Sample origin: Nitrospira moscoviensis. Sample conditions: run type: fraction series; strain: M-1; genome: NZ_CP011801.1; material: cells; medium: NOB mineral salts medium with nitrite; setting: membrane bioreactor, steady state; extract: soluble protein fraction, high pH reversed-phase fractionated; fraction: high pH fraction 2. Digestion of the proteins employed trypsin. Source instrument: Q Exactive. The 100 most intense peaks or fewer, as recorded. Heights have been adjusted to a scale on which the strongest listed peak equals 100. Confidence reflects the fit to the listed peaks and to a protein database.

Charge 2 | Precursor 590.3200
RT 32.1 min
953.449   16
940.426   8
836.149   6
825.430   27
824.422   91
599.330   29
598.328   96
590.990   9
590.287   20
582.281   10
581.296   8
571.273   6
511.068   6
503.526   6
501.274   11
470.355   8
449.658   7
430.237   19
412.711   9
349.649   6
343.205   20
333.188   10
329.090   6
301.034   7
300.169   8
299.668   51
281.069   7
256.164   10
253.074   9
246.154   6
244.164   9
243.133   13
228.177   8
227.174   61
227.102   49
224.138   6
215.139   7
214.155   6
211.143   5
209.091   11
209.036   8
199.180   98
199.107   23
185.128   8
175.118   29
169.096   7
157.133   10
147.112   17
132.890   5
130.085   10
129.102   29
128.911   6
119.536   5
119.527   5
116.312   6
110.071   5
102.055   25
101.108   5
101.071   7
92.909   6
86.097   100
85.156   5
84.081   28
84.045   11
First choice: LLEPEPASPAR - near certain, 99%
Molecular formula: C52H86N14O17
Intensity explained: 70%
Cleavages seen: 8 of 10
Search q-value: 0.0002
Ion assignments: immonium E-H2O at 84.045, immonium L/I at 86.097, immonium E at 102.055, int(PA) at 169.096, y1 at 175.118, int(EP-CO) at 199.107, a2 at 199.180, int(EP-H2O) at 209.091, int(LE-CO) at 215.139, int(EP) at 227.102, b2 at 227.174, b2 iso1 at 228.177, int(LE) at 243.133, y2 at 246.154, y6++ at 299.668, y6++ iso1 at 300.169, y3 at 343.205, y8++ at 412.711, y4 at 430.237, y5 at 501.274, y6-NH3 at 581.296, y6 at 598.328, y6 iso1 at 599.330, y8 at 824.422, y8 iso1 at 825.430